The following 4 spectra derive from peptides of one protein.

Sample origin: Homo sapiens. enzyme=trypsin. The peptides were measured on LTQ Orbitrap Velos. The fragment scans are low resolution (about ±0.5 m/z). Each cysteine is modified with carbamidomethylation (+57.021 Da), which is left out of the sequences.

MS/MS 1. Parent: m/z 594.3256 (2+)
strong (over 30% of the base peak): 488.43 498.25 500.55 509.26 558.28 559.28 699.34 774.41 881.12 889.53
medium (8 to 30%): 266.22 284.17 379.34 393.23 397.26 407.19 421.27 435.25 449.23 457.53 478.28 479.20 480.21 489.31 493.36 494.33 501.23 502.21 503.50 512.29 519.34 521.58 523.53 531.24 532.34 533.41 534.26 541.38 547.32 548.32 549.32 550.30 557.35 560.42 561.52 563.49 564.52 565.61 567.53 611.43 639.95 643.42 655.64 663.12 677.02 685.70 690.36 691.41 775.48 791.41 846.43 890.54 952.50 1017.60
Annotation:
  509.26 y8^2
  498.25 y4
  889.53 y7
  559.28 b5-H2O
  774.41 y6
  611.43 y5
  1017.60 y8
  890.54 y7 iso1
  560.42 b5-H2O iso1
  266.22 y2-H2O
  284.17 y2
  397.26 y3
  791.41 b7
  690.36 b6
Candidates:
* GLQDYLTIHK 99%

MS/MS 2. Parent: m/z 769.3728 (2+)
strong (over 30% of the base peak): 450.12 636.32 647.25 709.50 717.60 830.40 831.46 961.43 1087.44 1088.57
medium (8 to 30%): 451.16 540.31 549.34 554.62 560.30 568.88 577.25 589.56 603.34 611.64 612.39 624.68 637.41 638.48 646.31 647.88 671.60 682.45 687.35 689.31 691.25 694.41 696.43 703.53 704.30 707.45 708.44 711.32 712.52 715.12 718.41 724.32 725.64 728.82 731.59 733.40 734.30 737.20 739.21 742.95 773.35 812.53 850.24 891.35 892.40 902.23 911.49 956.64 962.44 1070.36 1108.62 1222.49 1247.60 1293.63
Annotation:
  830.40 y7
  961.43 y8
  636.32 y5
  647.25 y11^2
  450.12 y3
  831.46 y7 iso1
  962.44 y8 iso1
  902.23 b8
  549.34 y4
  1108.62 y9
  560.30 b5-NH3
  691.25 b6-NH3
  773.35 y6
  637.41 y5 iso1
  1293.63 y11
  451.16 y3 iso1
  1222.49 y10
  577.25 b5
Candidates:
* MLANFMGHSVFQR 99%

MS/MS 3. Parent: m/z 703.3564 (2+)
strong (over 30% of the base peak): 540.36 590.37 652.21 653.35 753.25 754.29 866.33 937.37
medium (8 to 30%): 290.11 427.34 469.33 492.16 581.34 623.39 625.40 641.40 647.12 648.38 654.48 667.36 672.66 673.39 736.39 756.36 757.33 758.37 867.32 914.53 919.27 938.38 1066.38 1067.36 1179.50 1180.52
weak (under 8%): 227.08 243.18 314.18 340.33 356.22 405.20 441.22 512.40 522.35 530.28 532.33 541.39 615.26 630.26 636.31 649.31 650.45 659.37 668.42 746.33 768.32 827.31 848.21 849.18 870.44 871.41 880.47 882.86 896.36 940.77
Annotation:
  753.25 y6
  652.21 y5
  866.33 y7
  937.37 y8
  590.37 y10^2
  754.29 y6 iso1
  540.36 b5
  1066.38 y9
  1179.50 y10
  492.16 y4
  736.39 b7-H2O
  867.32 y7 iso1
  938.38 y8 iso1
  581.34 y10-H2O^2
  647.12 y11^2
  1067.36 y9 iso1
  914.53 b8
  290.11 y2
  1180.52 y10 iso1
  919.27 y8-H2O
  469.33 b4 or y8^2
  625.40 a6
  227.08 b2
  896.36 b8-H2O
  441.22 a4
  541.39 b5 iso1
  405.20 y3
  512.40 a5
  340.33 b3
  522.35 b5-H2O
Candidates:
* ILLEALTCSDDR 99%

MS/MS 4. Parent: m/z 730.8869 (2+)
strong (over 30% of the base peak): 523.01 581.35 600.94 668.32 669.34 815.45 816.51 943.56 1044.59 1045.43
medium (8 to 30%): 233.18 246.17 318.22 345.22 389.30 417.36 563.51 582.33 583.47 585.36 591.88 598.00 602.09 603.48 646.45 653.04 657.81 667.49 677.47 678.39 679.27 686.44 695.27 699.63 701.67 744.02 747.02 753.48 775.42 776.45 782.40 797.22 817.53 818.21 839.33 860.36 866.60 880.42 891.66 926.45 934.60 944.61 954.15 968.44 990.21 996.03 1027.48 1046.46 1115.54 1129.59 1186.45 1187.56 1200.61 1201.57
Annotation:
  668.32 y6
  1044.59 y9
  815.45 y7
  600.94 y11^2
  581.35 y5
  943.56 y8
  1045.43 y9 iso1
  816.51 y7 iso1
  523.01 y9^2
  669.34 y6 iso1
  646.45 b6
  318.22 b3
  582.33 y5 iso1
  944.61 y8 iso1
  1200.61 y11
  389.30 a4
  1201.57 y11 iso1
  926.45 y8-NH3
  246.17 y2
  417.36 b4
  233.18 a2
  1027.48 y9-NH3
  775.42 b7-H2O
  880.42 b8
Candidates:
* FLGVTQFSPTHAR 99%

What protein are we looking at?
Thyrotropin-releasing hormone-degrading ectoenzyme (TRHDE, Q9UKU6).

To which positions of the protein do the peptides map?
FLGVTQFSPTHAR (306-318), MLANFMGHSVFQR (581-593), GLQDYLTIHK (594-603), ILLEALTCSDDR (932-943).

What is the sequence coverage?
48 of 1069 residues, which is 4%.